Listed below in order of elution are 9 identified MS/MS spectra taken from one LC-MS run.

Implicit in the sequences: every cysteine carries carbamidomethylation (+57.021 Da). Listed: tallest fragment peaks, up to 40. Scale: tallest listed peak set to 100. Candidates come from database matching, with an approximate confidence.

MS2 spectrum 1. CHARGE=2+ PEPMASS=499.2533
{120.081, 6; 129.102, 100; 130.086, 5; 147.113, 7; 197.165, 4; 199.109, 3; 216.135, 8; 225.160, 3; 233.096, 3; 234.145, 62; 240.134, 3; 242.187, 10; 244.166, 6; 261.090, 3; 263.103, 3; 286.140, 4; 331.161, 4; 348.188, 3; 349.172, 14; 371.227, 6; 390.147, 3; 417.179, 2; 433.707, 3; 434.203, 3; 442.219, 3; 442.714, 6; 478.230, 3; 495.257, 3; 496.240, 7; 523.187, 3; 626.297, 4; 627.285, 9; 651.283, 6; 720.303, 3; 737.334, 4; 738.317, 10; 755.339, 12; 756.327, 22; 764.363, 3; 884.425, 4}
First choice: LKEMFN(deam)SK - confident, 99%
Monoisotopic mass: 996.4950 Da | Mass error: -3.0 ppm | Species: Homo sapiens
Peak annotations: y1 +K (147.113), y2 +S (234.145), y3 +N(deam) (349.172), y4 +F (496.240), y5 +M (627.285), y6 +E (756.327), y7 +K (884.425), y7++ (442.714), b2 +LK (242.187), b3 +E (371.227), b6 +MFN(deam) (764.363), y1-H2O (129.102), y1-NH3 (130.086), y2-H2O (216.135), y3-H2O (331.161), y4-H2O (478.230), y6-H2O (738.317), y7-H2O++ (433.707), y7-NH3++ (434.203), b2-NH3 (225.160), internal-EM-CO (233.096), internal-EM (261.090), internal-FN(deam) (263.103), internal-EMFN(deam) (523.187), imm F (120.081)

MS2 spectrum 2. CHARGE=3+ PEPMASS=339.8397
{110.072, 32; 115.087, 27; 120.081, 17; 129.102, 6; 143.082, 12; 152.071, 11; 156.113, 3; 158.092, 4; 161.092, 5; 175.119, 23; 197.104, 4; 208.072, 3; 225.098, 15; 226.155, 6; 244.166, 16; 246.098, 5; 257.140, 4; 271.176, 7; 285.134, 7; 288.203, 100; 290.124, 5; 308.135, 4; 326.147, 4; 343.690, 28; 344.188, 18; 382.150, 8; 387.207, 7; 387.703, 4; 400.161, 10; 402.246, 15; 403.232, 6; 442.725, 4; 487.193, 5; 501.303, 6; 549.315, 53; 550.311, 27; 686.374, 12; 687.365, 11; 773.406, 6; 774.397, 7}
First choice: AATSHFN(deam)IR - fairly confident, 90%
Monoisotopic mass: 1016.5039 Da | Mass error: -6.5 ppm | Species: Homo sapiens
Peak annotations: y1 +R (175.119), y2 +I (288.203), y3 +N(deam) (403.232), y4 +F (550.311), y5 +H (687.365), y5++ (344.188), y6 +S (774.397), y6++ (387.703), b2 +AA (143.082), y1-NH3 (158.092), y2-NH3 (271.176), a2 (115.087), internal-SH-CO (197.104), internal-SH (225.098), internal-HF-CO (257.140), internal-HF (285.134), internal-TSH-H2O (308.135), internal-TSH (326.147), internal-HFN(deam) (400.161), imm H (110.072), imm F (120.081)

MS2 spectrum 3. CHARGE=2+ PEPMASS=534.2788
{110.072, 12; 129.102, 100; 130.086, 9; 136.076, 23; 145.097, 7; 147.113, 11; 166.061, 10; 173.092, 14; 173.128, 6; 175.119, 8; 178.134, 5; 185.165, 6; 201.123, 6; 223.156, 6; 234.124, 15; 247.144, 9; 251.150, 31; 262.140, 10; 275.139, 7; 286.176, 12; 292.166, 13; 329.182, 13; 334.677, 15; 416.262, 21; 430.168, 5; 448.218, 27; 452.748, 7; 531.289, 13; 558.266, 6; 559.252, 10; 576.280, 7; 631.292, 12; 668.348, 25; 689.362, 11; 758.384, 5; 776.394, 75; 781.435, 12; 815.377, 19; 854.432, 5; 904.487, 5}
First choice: YKSLQWDK - confident, 99%
Monoisotopic mass: 1066.5447 Da | Mass error: -1.6 ppm | Species: Homo sapiens
Peak annotations: y1 +K (147.113), y2 +D (262.140), y3 +W (448.218), y4 +Q (576.280), y5 +L (689.362), y6 +S (776.394), y7 +K (904.487), y7++ (452.748), b2 +YK (292.166), y1-H2O (129.102), y1-NH3 (130.086), y4-H2O (558.266), y4-NH3 (559.252), y6-H2O (758.384), b2-NH3 (275.139), internal-SLQ (329.182), imm Y (136.076)

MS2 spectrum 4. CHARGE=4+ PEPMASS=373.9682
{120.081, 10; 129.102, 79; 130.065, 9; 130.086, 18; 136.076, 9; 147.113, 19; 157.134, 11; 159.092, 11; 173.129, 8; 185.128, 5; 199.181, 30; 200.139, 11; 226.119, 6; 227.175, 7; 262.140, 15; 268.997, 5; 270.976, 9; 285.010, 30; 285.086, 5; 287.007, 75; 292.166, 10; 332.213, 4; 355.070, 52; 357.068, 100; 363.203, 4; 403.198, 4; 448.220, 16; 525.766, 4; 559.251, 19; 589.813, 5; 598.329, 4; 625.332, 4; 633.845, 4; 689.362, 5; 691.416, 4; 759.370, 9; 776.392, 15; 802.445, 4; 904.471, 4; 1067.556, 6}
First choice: LLAKYKSLQWDK - confident, 99%
Monoisotopic mass: 1491.8449 Da | Mass error: -0.8 ppm | Species: Homo sapiens
Peak annotations: y1 +K (147.113), y2 +D (262.140), y3 +W (448.220), y5 +LQ (689.362), y6 +S (776.392), y8 +YK (1067.556), y9++ +K (598.329), y10++ +A (633.845), b2 +LL (227.175), y1-H2O (129.102), y1-NH3 (130.086), y4-NH3 (559.251), y6-NH3 (759.370), y8-NH3++ (525.766), y9-NH3++ (589.813), y10-NH3++ (625.332), a2 (199.181), internal-AKY (363.203), imm Y (136.076), imm W (159.092)

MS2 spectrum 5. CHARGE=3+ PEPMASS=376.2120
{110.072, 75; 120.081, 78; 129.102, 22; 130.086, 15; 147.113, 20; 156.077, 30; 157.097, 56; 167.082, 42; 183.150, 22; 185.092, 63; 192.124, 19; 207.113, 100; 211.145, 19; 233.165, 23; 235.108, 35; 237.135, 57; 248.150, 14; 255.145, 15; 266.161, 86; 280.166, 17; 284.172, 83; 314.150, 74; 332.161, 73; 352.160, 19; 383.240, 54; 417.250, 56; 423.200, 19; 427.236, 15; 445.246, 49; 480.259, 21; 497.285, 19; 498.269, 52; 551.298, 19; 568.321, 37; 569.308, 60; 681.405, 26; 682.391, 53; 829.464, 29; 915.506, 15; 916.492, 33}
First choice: LPSFLAN(deam)VHK - confident, 99%
Monoisotopic mass: 1125.6182 Da | Mass error: -3.6 ppm | Species: Homo sapiens
Peak annotations: y1 +K (147.113), y2 +H (284.172), y3 +V (383.240), y3++ (192.124), y4 +N(deam) (498.269), y5 +A (569.308), y6 +L (682.391), y7 +F (829.464), y8 +S (916.492), b2 +LP (211.145), b4 +SF (445.246), y1-H2O (129.102), y1-NH3 (130.086), y2-H2O (266.161), y4-H2O (480.259), b3-H2O (280.166), b4-H2O (427.236), a2 (183.150), a4 (417.250), internal-PS-CO (157.097), internal-PS-H2O (167.082), internal-PS (185.092), internal-SF-CO (207.113), internal-SF (235.108), internal-VH (237.135), internal-PSF-H2O (314.150), internal-PSF (332.161), internal-N(deam)VH (352.160), internal-AN(deam)VH (423.200), imm H (110.072), imm F (120.081)

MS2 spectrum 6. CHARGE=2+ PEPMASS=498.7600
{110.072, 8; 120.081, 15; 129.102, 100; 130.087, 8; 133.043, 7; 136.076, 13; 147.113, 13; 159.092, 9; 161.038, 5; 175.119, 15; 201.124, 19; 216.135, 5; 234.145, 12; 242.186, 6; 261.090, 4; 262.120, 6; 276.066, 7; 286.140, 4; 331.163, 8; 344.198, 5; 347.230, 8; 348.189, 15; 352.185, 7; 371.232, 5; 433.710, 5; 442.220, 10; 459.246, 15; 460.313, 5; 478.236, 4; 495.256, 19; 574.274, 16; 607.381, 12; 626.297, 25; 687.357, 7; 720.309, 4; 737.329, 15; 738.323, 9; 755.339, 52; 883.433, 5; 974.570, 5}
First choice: LKEMFNSK - fairly confident, 90%
Monoisotopic mass: 995.5110 Da | Mass error: -5.6 ppm | Species: Homo sapiens
Peak annotations: y1 +K (147.113), y2 +S (234.145), y3 +N (348.189), y4 +F (495.256), y5 +M (626.297), y6 +E (755.339), y7 +K (883.433), y7++ (442.220), b2 +LK (242.186), b3 +E (371.232), y1-H2O (129.102), y1-NH3 (130.087), y2-H2O (216.135), y3-NH3 (331.163), y6-H2O (737.329), y7-NH3++ (433.710), internal-EM (261.090), internal-FN (262.120), imm F (120.081)

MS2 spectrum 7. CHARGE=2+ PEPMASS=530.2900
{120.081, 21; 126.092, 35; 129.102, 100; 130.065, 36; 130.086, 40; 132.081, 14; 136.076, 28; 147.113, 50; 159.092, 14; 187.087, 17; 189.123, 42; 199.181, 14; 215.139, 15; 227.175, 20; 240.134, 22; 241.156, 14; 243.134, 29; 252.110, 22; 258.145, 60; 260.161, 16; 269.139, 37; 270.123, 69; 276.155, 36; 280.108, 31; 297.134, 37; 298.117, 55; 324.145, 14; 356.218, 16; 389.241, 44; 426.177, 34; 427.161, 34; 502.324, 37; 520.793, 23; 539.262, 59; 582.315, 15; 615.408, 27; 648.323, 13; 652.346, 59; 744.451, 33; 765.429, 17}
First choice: QWELLLEK as its M+1 isotope - fairly confident, 90%
Monoisotopic mass: 1057.5808 Da | Species: Homo sapiens
Peak annotations: y1 +K (147.113), y2 +E (276.155), y3 +L (389.241), y4 +L (502.324), y5 +L (615.408), y6 +E (744.451), y1-H2O (129.102), y1-NH3 (130.086), y2-H2O (258.145), b2-H2O (297.134), b2-NH3 (298.117), b3-H2O (426.177), b3-NH3 (427.161), b4-H2O (539.262), b5-H2O (652.346), b6-H2O (765.429), precursor-H2O++ (520.793), internal-LL-CO (199.181), internal-EL-CO (215.139), internal-LL (227.175), internal-EL (243.134), internal-ELL (356.218), imm W (159.092)

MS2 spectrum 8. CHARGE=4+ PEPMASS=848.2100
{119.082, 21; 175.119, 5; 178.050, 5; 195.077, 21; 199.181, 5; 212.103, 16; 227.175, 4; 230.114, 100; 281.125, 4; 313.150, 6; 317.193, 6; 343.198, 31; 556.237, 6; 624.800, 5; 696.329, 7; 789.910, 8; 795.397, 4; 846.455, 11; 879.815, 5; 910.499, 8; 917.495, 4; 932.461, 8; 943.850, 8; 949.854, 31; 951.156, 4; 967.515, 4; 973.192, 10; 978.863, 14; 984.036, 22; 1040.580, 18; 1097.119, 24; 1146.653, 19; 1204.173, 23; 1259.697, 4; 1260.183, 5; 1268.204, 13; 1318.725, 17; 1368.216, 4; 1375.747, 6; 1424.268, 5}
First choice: TQILSPNTQDVLIFKLYQRAKHVYSEAAR - confident, 99%
Monoisotopic mass: 3388.8256 Da | Mass error: -4.3 ppm | Species: Homo sapiens
Peak annotations: y1 +R (175.119), y3 +AA (317.193), y6 +YSE (696.329), y7 +V (795.397), y8 +H (932.461), y13++ (789.910), y14++ +L (846.455), y15++ +K (910.499), y16++ +F (984.036), y17++ +I (1040.580), y18++ +L (1097.119), y19++ +V (1146.653), y20++ +D (1204.173), y21++ +Q (1268.204), y22++ +T (1318.725), y23++ +N (1375.747), y23+++ (917.495), y24++ +P (1424.268), y24+++ (949.854), y25+++ +S (978.863), b2 +TQ (230.114), b3 +I (343.198), y21-NH3++ (1259.697), b2-H2O (212.103), internal-IL-CO (199.181), internal-IL (227.175), internal-PNT (313.150), internal-PNTQD (556.237)

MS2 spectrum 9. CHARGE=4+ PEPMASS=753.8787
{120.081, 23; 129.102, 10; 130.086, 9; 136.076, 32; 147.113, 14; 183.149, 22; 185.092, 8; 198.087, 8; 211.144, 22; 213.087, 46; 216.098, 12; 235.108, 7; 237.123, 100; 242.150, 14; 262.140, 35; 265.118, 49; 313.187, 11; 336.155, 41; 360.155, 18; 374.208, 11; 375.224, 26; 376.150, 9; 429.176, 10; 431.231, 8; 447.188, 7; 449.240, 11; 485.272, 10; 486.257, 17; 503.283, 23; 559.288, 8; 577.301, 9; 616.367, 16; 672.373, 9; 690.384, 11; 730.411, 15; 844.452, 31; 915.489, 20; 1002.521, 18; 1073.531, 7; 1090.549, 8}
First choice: TYALQLANTNPLYPDFSTSANNIQIDK - confident, 99%
Monoisotopic mass: 3011.4876 Da | Mass error: -0.6 ppm | Species: Homo sapiens
Peak annotations: y1 +K (147.113), y2 +D (262.140), y3 +I (375.224), y4 +Q (503.283), y5 +I (616.367), y6 +N (730.411), y7 +N (844.452), y8 +A (915.489), y9 +S (1002.521), b2 +TY (265.118), b3 +A (336.155), b4 +L (449.240), b5 +Q (577.301), b6 +L (690.384), b10 (1090.549), y1-H2O (129.102), y1-NH3 (130.086), y4-H2O (485.272), y4-NH3 (486.257), b4-H2O (431.231), b5-H2O (559.288), b6-H2O (672.373), b10-NH3 (1073.531), a2 (237.123), internal-PL-CO (183.149), internal-PD-CO (185.092), internal-NT-H2O (198.087), internal-PL (211.144), internal-PD (213.087), internal-NT (216.098), internal-YA (235.108), internal-LQ (242.150), internal-ALQ (313.187), internal-PDF (360.155), internal-PLY (374.208), internal-YPD (376.150), internal-PDFS (447.188), imm F (120.081), imm Y (136.076)

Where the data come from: The sample was taken from Homo sapiens. Digestion enzyme: trypsin. Fragmentation type: HCD.